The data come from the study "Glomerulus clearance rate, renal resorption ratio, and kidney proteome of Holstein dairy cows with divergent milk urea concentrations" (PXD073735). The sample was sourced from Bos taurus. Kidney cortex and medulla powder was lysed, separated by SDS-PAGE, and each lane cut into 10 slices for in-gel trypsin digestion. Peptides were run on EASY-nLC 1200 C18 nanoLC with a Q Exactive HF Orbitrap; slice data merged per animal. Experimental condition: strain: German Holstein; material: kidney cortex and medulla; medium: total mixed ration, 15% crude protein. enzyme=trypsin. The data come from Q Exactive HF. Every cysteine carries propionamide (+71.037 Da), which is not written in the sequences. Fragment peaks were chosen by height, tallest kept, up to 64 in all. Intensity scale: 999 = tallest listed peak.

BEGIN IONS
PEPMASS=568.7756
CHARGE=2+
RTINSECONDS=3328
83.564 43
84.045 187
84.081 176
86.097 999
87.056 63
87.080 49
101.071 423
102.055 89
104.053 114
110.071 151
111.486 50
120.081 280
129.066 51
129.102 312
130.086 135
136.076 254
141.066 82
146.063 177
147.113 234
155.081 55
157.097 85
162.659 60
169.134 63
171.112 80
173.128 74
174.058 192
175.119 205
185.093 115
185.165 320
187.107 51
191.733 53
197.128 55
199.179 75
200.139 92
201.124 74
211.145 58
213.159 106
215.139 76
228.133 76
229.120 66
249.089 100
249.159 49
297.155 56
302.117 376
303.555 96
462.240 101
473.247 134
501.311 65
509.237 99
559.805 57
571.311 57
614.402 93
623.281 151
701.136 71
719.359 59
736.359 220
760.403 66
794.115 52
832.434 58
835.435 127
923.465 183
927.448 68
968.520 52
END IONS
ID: [Acetyl]-MQVLNCSTK, probability 99%
Modified residues: acetylation on the N-terminus; Monoisotopic mass: 1135.5366 Da; Precursor mass error: +0.1 ppm; Explained intensity: 50%; Bonds covered: 6 of 8; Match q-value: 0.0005; Source protein: Glycine N-acyltransferase-like protein (GLYATL3, E1BI09); Residues: 1-9; Organism: Bos taurus; Observed mass: 1135.537 Da; Order taken from the database: C6-T8
Explained peaks:
84.045: imm Q-NH3
84.081: imm K-NH3
86.097: imm L/I
87.056: imm N
101.071: imm Q
104.053: imm M
129.102: y1-H2O
130.086: y1-NH3
146.063: a1
147.113: y1
174.058: b1
302.117: b2
473.247: y8-H2O(2+)
509.237: y4
623.281: y5
736.359: y6
835.435: y7